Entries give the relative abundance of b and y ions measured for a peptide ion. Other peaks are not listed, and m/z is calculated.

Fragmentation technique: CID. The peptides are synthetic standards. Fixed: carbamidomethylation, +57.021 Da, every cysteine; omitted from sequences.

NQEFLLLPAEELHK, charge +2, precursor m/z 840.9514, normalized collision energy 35
243.109  12 b2
284.172  10 y2
372.151  64 b3
397.256  9 y3
412.219  1 y7(2+)
519.220  62 b4
525.303  1 y9(2+)
526.298  22 y4
632.304  89 b5
655.341  16 y5
655.379  16 y11(2+)
719.901  30 y12(2+)
726.378  13 y6
745.388  196 b6
767.899  7 b13(2+)
783.930  9 y13(2+)
823.431  1000 y7
858.472  136 b7
936.515  412 y8
955.525  6 b8
1026.562  4 b9
1049.599  247 y9
1155.604  11 b10
1162.683  141 y10
1284.647  8 b11
1309.751  80 y11
1397.731  10 b12
1438.794  46 y12
1534.790  14 b13

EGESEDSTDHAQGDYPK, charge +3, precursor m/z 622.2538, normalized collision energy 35
187.071  2 b2
204.118  1 y3(2+)
244.166  5 y2
290.142  1 y5(2+)
316.114  6 b3
354.172  3 y6(2+)
389.690  5 y7(2+)
403.146  3 b4
407.229  19 y3
458.220  24 y8(2+)
515.733  51 y9(2+)
522.256  4 y4
532.189  10 b5
544.194  4 b10(2+)
566.257  107 y10(2+)
579.277  41 y5
579.713  41 b11(2+)
643.742  3 b12(2+)
647.216  2 b6
667.286  1000 y12(2+)
672.253  1 b13(2+)
707.336  11 y6
729.766  10 b14(2+)
731.808  264 y13(2+)
734.247  4 b7
775.324  317 y14(2+)
778.373  17 y7
811.298  3 b15(2+)
835.295  1 b8
915.432  1 y8
950.322  1 b9
1087.381  1 b10
1131.506  1 y10
1158.418  1 b11
1218.539  1 y11

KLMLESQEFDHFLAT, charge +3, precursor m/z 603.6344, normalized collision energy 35
187.117  1 b3(2+)
191.103  17 y2
242.186  9 b2
304.187  1 y3
308.180  1 b5(2+)
351.696  3 b6(2+)
352.174  2 y6(2+)
373.227  10 b3
415.726  3 b7(2+)
425.708  4 y7(2+)
451.255  3 y4
480.247  20 b8(2+)
486.311  22 b4
490.230  6 y8(2+)
554.259  17 y9(2+)
597.775  15 y10(2+)
611.295  2 b10(2+)
615.353  36 b5
662.296  4 y11(2+)
679.824  36 b11(2+)
702.385  17 b6
703.341  12 y6
753.358  86 b12(2+)
784.359  2 y13(2+)
809.900  757 b13(2+)
830.444  19 b7
840.901  9 y14(2+)
845.419  1000 b14(2+)
850.409  7 y7
959.487  30 b8
979.452  3 y8
1106.555  2 b9
1107.510  2 y9
1221.582  7 b10
1358.641  1 b11

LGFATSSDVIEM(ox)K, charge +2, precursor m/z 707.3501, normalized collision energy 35
294.148  128 y2
318.181  140 b3
389.218  146 b4
419.205  5 y7(2+)
423.191  313 y3
490.266  124 b5
513.245  34 y9(2+)
536.275  400 y4
548.763  35 y10(2+)
577.298  78 b6
622.297  278 y11(2+)
635.343  151 y5
650.808  69 y12(2+)
664.330  40 b7
750.370  258 y6
779.357  101 b8
837.402  522 y7
878.425  203 b9
924.434  995 y8
991.509  316 b10
1025.482  1000 y9
1096.519  361 y10
1120.552  100 b11
1243.588  26 y11
1267.588  63 b12
1300.609  20 y12